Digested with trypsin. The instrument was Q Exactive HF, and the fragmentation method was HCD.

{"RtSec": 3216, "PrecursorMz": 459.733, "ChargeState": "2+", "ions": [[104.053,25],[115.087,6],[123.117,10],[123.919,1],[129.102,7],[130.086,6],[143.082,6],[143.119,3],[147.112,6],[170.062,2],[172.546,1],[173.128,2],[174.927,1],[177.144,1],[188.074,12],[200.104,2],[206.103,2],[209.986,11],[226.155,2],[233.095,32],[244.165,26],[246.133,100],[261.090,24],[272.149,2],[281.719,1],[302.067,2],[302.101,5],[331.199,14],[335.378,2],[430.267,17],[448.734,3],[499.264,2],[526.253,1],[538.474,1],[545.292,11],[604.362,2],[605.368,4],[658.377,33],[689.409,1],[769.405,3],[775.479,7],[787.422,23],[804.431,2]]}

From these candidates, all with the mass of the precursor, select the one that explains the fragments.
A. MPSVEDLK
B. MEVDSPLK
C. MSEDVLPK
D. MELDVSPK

The answer is D, MELDVSPK. Counting the matched b and y ions gives 2 for A, 4 for B, 3 for C and 8 for D.

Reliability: 99%
Peak labels:
| m/z | ion |
|---|---|
| 104.05 | imm(M) |
| 129.10 | y1-H2O |
| 130.09 | y1-NH3 |
| 147.11 | y1 |
| 226.16 | y2-H2O |
| 233.10 | a2 |
| 244.17 | y2 |
| 261.09 | b2 |
| 331.20 | y3 |
| 430.27 | y4 |
| 545.29 | y5 |
| 658.38 | y6 |
| 769.41 | y7-H2O |
| 787.42 | y7 |